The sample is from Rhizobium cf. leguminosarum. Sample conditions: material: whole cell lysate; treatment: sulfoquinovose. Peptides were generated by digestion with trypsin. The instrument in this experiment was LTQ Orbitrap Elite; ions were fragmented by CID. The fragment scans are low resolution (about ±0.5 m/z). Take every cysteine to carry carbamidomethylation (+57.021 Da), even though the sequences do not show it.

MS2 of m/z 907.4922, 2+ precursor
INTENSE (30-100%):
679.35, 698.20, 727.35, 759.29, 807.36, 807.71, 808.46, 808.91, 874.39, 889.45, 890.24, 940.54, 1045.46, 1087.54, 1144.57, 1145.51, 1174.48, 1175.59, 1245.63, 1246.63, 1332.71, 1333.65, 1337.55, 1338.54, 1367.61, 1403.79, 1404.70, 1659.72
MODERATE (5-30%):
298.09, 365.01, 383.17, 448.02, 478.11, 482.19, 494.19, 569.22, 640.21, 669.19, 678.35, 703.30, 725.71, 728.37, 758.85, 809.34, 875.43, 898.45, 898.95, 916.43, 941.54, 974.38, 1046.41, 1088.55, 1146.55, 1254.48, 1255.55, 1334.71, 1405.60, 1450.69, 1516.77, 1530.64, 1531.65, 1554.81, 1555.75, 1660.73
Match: VVVIASTGNVFSAGHDLK
Confidence: leaning
Not ruled out: VVVLASTGNVFSAGHDLK (doubtful)
I/L variants: identical fragment masses.
Ions assigned, assuming the first: 298.09 = b3, 482.19 = b5, 494.19 = y4-H2O, 569.22 = y5 or b6, 640.21 = y6, 727.35 = y7, 728.37 = y7 iso1, 758.85 = y15++, 874.39 = y8, 875.43 = y8 iso1, 898.45 = precursor-H2O++, 940.54 = b10, 941.54 = b10 iso1, 1087.54 = y10, 1088.55 = y10 iso1, 1144.57 = y11, 1145.51 = y11 iso1, 1245.63 = y12, 1332.71 = y13, 1333.65 = y13 iso1, 1403.79 = y14, 1404.70 = y14 iso1, 1516.77 = y15, 1554.81 = b16, 1555.75 = b16 iso1